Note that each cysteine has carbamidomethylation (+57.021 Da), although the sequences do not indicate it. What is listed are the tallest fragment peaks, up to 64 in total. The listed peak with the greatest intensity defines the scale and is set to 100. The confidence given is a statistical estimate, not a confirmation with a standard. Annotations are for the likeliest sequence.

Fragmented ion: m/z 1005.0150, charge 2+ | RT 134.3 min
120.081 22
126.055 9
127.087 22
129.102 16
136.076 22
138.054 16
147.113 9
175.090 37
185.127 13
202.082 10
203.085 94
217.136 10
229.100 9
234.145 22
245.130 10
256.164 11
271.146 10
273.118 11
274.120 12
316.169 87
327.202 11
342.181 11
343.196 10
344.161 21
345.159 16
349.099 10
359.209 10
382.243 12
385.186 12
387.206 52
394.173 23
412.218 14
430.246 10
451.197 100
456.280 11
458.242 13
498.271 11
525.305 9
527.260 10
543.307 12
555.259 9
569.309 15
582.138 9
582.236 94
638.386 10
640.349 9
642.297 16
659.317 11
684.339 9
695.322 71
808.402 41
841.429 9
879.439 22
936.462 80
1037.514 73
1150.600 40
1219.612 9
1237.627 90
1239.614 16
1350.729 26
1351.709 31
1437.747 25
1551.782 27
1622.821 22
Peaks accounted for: y_1-H2O (129.102); y_1 (147.113); a_2 (175.090); LA internal (185.127); NS internal (202.082); b_2 (203.085); ML-CO internal (217.136); y_2 (234.145); ML internal (245.130); LAA internal (256.164); ANS internal (273.118); b_3 (316.169); LTGA internal (343.196); MGC internal (349.099); a_4 (359.209); b_4 (387.206); y_3 (394.173); a_5 (430.246); y_4 (451.197); b_5 (458.242); b_6-NH3 (555.259); y_5 (582.236); b_7-NH3 (642.297); b_7 (659.317); y_6 (695.322); y_7 (808.402); b_9-H2O (841.429); y_8 (879.439); y_9 (936.462); y_10 (1037.514); y_11 (1150.600); y_12-H2O (1219.612); y_12 (1237.627); y_14 (1437.747); y_15 (1551.782); y_16 (1622.821)
Possible identities: {"AMLAANSLSLTGALLMGCSK": 0.99}
Mods: only the fixed ones
Calculated mass: 2008.0155 Da
Mass error: -0.0 ppm
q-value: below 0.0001
Protein match: Solute carrier family 2, facilitated glucose transporter member 2 (Slc2a2, P14246)
Organism: Mus musculus
Stretches of unproven order: A1-M2

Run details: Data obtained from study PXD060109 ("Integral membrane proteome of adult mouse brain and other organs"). Organism(s): Mus musculus. The sample: genotype: wild type; material: intestine; extract: integral membrane fraction (carbonate-extracted); time: adult. Proteins were subjected to digestion with trypsin.